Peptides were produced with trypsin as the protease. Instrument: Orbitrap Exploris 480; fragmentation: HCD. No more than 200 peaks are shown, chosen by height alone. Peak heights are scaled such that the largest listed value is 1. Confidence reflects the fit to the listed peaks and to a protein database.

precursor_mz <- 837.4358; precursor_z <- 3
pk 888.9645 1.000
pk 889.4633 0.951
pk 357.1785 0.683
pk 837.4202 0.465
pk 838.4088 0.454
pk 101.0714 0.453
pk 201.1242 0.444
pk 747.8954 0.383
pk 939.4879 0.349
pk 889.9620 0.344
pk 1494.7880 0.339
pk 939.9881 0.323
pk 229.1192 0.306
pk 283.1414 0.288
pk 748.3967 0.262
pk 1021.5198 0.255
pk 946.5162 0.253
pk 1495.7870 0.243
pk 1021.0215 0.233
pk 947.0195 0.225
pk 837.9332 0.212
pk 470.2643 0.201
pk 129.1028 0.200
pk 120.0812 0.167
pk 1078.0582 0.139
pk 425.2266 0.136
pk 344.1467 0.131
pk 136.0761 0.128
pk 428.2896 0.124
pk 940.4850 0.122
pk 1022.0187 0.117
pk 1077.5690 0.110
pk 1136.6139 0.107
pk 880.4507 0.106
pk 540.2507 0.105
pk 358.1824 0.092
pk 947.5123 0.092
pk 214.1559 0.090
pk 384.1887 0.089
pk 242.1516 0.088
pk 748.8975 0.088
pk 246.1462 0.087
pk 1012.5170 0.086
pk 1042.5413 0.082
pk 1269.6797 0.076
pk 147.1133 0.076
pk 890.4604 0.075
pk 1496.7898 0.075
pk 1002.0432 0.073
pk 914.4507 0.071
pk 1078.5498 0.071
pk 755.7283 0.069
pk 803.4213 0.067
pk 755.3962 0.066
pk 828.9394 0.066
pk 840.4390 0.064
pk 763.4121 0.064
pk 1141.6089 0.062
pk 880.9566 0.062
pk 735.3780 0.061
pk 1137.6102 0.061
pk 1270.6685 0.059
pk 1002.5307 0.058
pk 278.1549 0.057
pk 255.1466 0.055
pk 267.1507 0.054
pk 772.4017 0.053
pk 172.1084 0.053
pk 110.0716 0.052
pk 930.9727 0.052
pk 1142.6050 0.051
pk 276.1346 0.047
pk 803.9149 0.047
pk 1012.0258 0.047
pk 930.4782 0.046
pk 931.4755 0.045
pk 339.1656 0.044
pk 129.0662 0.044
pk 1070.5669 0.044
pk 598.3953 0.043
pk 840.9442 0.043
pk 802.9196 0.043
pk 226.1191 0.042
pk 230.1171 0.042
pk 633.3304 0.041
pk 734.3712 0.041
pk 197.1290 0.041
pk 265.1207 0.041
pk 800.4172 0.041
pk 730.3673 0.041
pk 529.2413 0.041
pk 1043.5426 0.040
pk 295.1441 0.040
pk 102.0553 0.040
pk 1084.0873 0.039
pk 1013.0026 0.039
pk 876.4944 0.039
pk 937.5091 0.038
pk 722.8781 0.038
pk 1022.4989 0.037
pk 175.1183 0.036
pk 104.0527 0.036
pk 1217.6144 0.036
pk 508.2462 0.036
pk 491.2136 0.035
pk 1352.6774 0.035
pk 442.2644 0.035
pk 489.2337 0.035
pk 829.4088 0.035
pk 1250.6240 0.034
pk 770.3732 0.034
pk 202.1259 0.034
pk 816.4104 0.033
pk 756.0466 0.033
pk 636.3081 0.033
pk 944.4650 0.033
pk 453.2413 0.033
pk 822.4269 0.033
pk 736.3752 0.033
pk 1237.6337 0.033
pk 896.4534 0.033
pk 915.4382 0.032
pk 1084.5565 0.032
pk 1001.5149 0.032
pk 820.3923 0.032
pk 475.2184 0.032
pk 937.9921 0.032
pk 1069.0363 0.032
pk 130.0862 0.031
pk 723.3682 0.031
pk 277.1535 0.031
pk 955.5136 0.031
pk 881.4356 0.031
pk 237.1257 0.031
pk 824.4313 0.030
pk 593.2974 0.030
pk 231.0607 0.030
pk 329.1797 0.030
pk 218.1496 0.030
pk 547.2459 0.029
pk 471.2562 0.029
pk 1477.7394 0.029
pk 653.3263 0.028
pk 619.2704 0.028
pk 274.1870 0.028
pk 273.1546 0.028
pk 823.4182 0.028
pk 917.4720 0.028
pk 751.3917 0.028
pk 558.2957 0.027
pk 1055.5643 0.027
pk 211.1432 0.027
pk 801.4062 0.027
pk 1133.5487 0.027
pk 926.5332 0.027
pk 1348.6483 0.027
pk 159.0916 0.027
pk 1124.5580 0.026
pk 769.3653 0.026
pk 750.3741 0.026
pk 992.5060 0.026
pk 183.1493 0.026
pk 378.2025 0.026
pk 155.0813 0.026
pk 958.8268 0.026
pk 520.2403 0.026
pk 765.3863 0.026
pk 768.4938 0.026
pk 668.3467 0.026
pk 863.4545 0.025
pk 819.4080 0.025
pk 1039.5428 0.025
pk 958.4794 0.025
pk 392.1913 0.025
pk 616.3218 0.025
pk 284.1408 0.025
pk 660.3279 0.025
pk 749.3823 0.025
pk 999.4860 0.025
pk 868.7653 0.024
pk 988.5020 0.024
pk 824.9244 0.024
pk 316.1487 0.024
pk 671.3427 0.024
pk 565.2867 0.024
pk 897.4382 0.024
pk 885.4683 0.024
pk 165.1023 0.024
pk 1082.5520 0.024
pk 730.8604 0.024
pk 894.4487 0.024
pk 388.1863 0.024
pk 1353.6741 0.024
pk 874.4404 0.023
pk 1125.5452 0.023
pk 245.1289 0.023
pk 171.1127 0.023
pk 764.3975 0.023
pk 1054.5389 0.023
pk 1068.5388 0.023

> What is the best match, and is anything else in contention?
DLQIYTPGQPQGAVKNFIDFMK, probability 0.99

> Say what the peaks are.
Imm-Q = 101.0714 | Imm-M = 104.0527 | Imm-F = 120.0812 | internal-GA = 129.0662 | y1-H2O = 129.1028 | y1-NH3 = 130.0862 | Imm-Y = 136.0761 | y1 = 147.1133 | internal-PG = 155.0813 | internal-AV = 171.1127 | a2 = 201.1242 | a2+i = 202.1259 | internal-LQ-CO = 214.1559 | internal-QP = 226.1191 | b2 = 229.1192 | internal-YT-CO = 237.1257 | internal-LQ = 242.1516 | internal-YT = 265.1207 | y2 = 278.1549 | internal-PGQ = 283.1414 | a3 = 329.1797 | b3-H2O = 339.1656 | b3 = 357.1785 | b3+i = 358.1824 | internal-IYT = 378.2025 | internal-TPGQ = 384.1887 | y6-NH3(2+) = 392.1913 | y3 = 425.2266 | b4-NH3 = 453.2413 | b4 = 470.2643 | y4 = 540.2507 | b5 = 633.3304 | y5-NH3 = 636.3081 | b6 = 734.3712 | y13(2+) = 747.8954 | y13(2+)+i = 748.3967 | y13(2+)+2i = 748.8975 | y6 = 800.4172 | y14-H2O(2+) = 802.9196 | y14-NH3(2+) = 803.4213 | y15(2+) = 840.4390 | y15(2+)+i = 840.9442 | y16-NH3(2+) = 880.4507 | y16-NH3(2+)+i = 880.9566 | y16(2+) = 888.9645 | y16(2+)+i = 889.4633 | y16(2+)+2i = 889.9620 | y16(2+)+3i = 890.4604 | y7 = 914.4507 | y17-H2O(2+) = 930.4782 | y17-H2O(2+)+i = 930.9727 | y17-H2O(2+)+2i = 931.4755 | y17(2+) = 939.4879 | y17(2+)+i = 939.9881 | y17(2+)+2i = 940.4850 | b9-NH3 = 999.4860 | y18-H2O(2+) = 1012.0258 | y18-NH3(2+) = 1012.5170 | y18(2+) = 1021.0215 | y18(2+)+i = 1021.5198 | y18(2+)+2i = 1022.0187 | y8 = 1042.5413 | y8+i = 1043.5426 | y19(2+) = 1077.5690 | y9 = 1141.6089 | y9+i = 1142.6050 | y11 = 1269.6797 | y13-NH3 = 1477.7394 | y13 = 1494.7880 | y13+i = 1495.7870 | y13+2i = 1496.7898

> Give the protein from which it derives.
Phosphate-binding protein (pstS, Q728X5, Nitratidesulfovibrio vulgaris), residues 232 to 253.

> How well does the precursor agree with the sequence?
The calculated m/z equals 837.4298; accordingly, the error equals +7.2 ppm.

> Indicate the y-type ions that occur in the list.
y1, y2, y3, y4, y6, y7, y8, y9, y11, y13, y15, y16, y17, y18 and y19.

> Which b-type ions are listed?
b2, b3, b4, b5 and b6.